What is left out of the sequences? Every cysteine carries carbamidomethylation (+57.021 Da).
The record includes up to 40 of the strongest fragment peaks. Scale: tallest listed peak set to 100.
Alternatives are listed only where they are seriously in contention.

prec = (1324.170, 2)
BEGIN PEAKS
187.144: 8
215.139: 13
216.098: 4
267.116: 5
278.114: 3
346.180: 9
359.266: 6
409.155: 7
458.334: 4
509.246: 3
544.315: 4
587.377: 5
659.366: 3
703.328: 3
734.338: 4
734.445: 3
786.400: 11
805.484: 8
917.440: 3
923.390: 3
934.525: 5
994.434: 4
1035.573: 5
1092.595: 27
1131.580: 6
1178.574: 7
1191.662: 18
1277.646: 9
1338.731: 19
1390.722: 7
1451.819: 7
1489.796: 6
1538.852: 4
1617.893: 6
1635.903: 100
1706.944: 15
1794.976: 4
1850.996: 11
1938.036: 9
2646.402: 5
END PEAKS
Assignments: {"y(3) +LVK": 359.27, "y(4) +V": 458.33, "y(5) +E": 587.38, "y(6) +F": 734.45, "y(7) +A": 805.48, "y(8) +E": 934.53, "y(9) +T": 1035.57, "y(10) +G": 1092.60, "y(11) +V": 1191.66, "y(12) +F": 1338.73, "y(13) +L": 1451.82, "y(14) +S": 1538.85, "y(15) +P": 1635.90, "y(16) +A": 1706.94, "y(18) +GS": 1851.00, "y(19) +S": 1938.04, "b(2) +TI": 215.14, "b(3) +M": 346.18, "b(4) +Y": 509.25, "y(15)-H2O": 1617.89, "b(9)-H2O": 923.39, "b(10)-H2O": 994.43, "a(2)": 187.14, "internal GSA": 216.10, "internal YN": 278.11, "internal MYN": 409.16, "internal PSLFV": 544.32}
Best hit: TIMYNSSGSAPSLFVGTEAFEVLVK [99%]
Modified residues: none
Chemical formula: C120H187N27O38S
Matched intensity: 81%
Bond coverage: 19 of 24
Species: Saccharomyces cerevisiae
Precursor neutral mass: 2646.325 Da

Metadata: This one is from Saccharomyces cerevisiae. Sample details: material: affinity pull-down eluate. Protein cleavage by trypsin. The mass spectrometer used for acquisition was Orbitrap Fusion Lumos. Multiply charged fragments may be listed at their singly charged m/z, since the data were charge-deconvoluted.